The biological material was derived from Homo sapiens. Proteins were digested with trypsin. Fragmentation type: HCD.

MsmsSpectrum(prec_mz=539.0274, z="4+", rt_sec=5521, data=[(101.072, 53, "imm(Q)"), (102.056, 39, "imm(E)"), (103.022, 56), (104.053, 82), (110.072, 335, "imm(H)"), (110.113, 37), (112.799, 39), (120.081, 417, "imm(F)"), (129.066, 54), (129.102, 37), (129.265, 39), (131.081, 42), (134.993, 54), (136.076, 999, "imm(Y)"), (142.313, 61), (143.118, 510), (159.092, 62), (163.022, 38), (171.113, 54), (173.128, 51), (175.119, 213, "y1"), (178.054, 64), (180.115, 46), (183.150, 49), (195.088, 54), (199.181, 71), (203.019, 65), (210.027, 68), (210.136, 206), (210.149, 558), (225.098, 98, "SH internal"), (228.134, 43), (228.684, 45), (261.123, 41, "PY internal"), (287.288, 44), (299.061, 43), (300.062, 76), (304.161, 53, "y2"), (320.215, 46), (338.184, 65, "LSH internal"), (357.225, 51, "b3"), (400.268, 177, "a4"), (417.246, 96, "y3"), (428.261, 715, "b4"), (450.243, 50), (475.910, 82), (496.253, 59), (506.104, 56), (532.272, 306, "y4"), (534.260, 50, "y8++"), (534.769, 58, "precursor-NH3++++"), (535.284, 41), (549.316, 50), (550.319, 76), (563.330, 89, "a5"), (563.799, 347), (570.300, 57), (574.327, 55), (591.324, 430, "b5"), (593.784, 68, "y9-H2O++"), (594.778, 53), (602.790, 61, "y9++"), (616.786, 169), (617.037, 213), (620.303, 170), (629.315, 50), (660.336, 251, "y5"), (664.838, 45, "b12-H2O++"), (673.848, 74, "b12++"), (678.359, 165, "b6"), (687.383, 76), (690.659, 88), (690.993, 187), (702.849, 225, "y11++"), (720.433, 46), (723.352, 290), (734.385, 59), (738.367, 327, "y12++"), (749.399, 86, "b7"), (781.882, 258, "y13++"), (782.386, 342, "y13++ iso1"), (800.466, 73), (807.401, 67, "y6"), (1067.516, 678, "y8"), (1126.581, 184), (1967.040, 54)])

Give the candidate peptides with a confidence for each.
RISAYSALSHPYFQDLER, probability 0.99

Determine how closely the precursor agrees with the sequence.
m/z (calc) = 539.0248; error = +4.8 ppm.